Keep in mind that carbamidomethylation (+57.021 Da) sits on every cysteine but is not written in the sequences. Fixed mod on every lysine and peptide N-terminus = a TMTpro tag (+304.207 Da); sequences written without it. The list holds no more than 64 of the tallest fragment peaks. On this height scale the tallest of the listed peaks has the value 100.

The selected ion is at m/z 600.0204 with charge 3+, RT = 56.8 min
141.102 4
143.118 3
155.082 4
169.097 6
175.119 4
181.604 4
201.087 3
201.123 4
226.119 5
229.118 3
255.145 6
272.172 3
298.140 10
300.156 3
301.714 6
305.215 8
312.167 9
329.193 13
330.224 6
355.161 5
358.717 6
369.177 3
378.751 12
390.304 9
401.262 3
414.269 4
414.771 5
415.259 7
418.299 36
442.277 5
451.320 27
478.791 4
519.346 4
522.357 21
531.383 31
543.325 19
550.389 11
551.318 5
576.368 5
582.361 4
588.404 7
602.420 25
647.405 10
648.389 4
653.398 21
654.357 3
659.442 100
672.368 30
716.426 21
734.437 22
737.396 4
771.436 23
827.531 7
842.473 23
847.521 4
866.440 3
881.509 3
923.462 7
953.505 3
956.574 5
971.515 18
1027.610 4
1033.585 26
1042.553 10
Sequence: LLAGPAEAVETLGPR 99%
Modifications: only the fixed ones; Chemical formula: C74[13C]7H137N19[15N]2O24; Mass error: +4.0 ppm; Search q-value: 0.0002
Peak annotations: 659.442 = b4, 418.299 = b1, 531.383 = b2, 672.368 = y6, 602.420 = b3, 842.473 = y8, 771.436 = y7, 543.325 = y5, 971.515 = y9, 329.193 = y3, 298.140 = internal PAE, 1042.553 = y10, 390.304 = a1, 312.167 = y3-NH3, 305.215 = cleaved tag, 827.531 = b6, 255.145 = y2-NH3, 169.097 = internal PA, 956.574 = b7, 442.277 = y4, 226.119 = internal AGP, 355.161 = internal GPAE, 155.082 = internal GP, 201.123 = internal VE-CO, 141.102 = internal PA-CO, 1027.610 = b8, 175.119 = y1, 953.505 = y9-H2O, 229.118 = internal VE, 654.357 = y6-H2O, 300.156 = internal EAV, 201.087 = internal AE, 369.177 = internal PAEA, 272.172 = y2

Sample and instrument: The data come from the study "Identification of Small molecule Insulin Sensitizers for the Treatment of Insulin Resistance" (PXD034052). Sample species: Mus musculus. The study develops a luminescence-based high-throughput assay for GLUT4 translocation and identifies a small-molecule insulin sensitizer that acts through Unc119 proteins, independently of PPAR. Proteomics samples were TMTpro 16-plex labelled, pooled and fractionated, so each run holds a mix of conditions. The sample: multiplex: pooled TMTpro-16plex channels of mixed experimental conditions. The proteins underwent trypsin digestion. Tandem mass spectra were obtained on Orbitrap Eclipse by means of HCD fragmentation.